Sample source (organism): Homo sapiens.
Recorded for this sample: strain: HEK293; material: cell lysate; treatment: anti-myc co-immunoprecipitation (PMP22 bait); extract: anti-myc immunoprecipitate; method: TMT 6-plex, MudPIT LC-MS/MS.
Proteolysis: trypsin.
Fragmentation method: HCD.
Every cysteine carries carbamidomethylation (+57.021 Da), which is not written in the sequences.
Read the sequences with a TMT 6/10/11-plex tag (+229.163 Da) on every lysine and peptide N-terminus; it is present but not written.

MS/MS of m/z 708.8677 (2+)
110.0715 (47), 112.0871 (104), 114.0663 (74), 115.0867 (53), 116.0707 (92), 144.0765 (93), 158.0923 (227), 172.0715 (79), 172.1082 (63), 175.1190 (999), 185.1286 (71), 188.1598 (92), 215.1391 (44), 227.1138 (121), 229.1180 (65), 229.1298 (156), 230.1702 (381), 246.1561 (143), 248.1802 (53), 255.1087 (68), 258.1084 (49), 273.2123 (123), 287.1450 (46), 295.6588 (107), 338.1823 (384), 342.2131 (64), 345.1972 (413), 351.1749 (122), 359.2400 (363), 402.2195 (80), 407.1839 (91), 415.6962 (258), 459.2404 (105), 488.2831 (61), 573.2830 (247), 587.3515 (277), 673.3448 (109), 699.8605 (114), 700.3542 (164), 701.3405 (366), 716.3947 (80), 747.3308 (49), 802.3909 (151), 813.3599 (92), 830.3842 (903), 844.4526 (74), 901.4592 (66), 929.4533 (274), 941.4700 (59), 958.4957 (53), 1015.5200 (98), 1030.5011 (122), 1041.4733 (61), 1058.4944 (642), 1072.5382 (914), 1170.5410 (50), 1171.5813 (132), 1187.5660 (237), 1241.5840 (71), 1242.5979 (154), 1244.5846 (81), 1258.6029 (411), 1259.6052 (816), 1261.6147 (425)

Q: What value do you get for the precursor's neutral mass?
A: 1415.721 Da, found by subtracting 1.00728 from the m/z and multiplying the difference by 2.

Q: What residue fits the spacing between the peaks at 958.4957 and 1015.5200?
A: A difference of 57.0243 is observed; it matches glycine (G), residue mass 57.0215.

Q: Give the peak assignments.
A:
* 175.1190 = y1 +R
* 246.1561 = y2 +A
* 359.2400 = y3 +I
* 488.2831 = y4 +E
* 587.3515 = y5 +V
* 716.3947 = y6 +E
* 844.4526 = y7 +Q
* 958.4957 = y8 +N
* 1015.5200 = y9 +G
* 1072.5382 = y10 +G
* 345.1972 = b1 +D
* 402.2195 = b2 +G
* 459.2404 = b3 +G
* 573.2830 = b4 +N
* 701.3405 = b5 +Q
* 830.3842 = b6 +E
* 929.4533 = b7 +V
* 1058.4944 = b8 +E
* 1171.5813 = b9 +I
* 158.0923 = y1-NH3
* 229.1298 = y2-NH3
* 342.2131 = y3-NH3
* 941.4700 = y8-NH3
* 813.3599 = b6-NH3
* 1041.4733 = b8-NH3
* 673.3448 = a5
* 802.3909 = a6
* 901.4592 = a7
* 1030.5011 = a8
* 699.8605 = prec-H2O^2+
* 700.3542 = prec-NH3^2+
* 144.0765 = internal GN-CO
* 172.0715 = internal GN
* 185.1286 = internal IA
* 229.1180 = internal EV
* 258.1084 = internal QE
* 112.0871 = imm. R-NH3
* 230.1702 = cleaved tag

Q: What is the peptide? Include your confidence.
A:
- DGGNQEVEIAR, 0.99